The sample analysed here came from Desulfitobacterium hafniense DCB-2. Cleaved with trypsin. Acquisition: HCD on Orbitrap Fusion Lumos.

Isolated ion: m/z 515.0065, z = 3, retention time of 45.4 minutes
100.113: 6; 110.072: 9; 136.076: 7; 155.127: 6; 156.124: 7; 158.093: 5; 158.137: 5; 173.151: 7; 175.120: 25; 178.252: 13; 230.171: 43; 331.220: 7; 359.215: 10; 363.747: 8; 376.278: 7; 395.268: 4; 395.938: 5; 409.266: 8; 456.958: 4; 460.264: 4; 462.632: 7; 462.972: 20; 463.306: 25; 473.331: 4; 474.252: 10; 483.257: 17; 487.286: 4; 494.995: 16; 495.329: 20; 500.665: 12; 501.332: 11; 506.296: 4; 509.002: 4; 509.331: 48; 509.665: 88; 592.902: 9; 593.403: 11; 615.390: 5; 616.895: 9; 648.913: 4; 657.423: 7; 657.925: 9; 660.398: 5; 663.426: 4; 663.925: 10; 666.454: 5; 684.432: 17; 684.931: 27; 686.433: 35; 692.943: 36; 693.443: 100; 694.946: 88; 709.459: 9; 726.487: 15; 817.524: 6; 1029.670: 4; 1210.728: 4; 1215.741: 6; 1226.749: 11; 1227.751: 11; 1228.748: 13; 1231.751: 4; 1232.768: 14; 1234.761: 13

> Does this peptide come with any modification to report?
Yes. What should be reported: a TMT 6/10/11-plex tag on the N-terminus, a TMT 6/10/11-plex tag on K3 and a TMT 6/10/11-plex tag on K6.

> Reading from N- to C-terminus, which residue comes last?
R, arginine.

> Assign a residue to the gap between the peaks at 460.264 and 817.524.
The distance between the peaks is 357.260, which fits the residue mass of lysine (K) with a TMT 6/10/11-plex tag, 357.258.

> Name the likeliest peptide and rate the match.
(+229.16)-ETK(+229.16)PPK(+229.16)R 85%

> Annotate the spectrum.
175.120 y1 | 726.487 y4 | 363.747 y4^2 | 592.902 y6^2 | 359.215 b1 | 460.264 b2 | 817.524 b3 | 409.266 b3^2 | 158.093 y1-NH3 | 709.459 y4-NH3 | 331.220 a1 | 509.002 precursor-H2O^3 | 509.331 precursor-NH3^3 | 230.171 tag ion | 509.665 precursor-NH3^3+i | 593.403 y6^2+i

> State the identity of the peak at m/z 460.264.
Peak m/z 460.264 -> b2: the first 2 residues (ET), charge 1+.

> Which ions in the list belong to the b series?
b1, b2 and b3.

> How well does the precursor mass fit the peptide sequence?
The error is +7.4 ppm, given a calculated m/z of 515.0027.

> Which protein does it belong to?
DNA topoisomerase (Dhaf_3236, B8G1K2), residues 493 to 499.